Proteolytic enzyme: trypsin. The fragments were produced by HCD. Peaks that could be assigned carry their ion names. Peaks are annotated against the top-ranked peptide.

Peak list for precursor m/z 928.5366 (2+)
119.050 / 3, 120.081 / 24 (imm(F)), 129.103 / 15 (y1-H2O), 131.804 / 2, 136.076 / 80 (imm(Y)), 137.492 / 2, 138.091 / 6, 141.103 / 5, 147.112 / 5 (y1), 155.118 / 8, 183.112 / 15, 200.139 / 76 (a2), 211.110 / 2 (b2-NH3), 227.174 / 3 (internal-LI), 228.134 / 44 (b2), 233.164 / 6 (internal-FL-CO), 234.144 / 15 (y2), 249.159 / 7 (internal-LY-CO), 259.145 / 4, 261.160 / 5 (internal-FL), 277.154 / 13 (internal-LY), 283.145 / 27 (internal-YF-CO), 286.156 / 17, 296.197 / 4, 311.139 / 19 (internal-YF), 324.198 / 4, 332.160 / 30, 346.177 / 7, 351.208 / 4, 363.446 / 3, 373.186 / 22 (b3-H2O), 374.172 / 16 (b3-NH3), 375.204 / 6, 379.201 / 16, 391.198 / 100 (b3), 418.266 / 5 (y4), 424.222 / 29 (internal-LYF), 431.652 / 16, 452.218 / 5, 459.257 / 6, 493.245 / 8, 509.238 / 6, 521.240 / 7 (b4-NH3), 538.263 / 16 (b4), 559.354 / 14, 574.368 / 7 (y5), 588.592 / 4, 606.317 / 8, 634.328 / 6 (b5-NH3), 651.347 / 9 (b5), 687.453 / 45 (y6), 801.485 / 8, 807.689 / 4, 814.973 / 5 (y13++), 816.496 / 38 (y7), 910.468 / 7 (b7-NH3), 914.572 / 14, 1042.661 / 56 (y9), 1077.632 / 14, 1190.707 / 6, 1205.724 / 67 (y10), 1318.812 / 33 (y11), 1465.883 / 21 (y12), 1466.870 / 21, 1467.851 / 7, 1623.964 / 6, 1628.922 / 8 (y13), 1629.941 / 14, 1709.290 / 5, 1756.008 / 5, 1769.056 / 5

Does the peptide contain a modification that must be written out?
The answer is no.

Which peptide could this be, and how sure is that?
1. NLYFLYLIELRALSK: 99%

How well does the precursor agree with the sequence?
The calculated m/z equals 928.5377; accordingly, the error equals -1.1 ppm.

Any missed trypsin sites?
1 left uncut: after R11.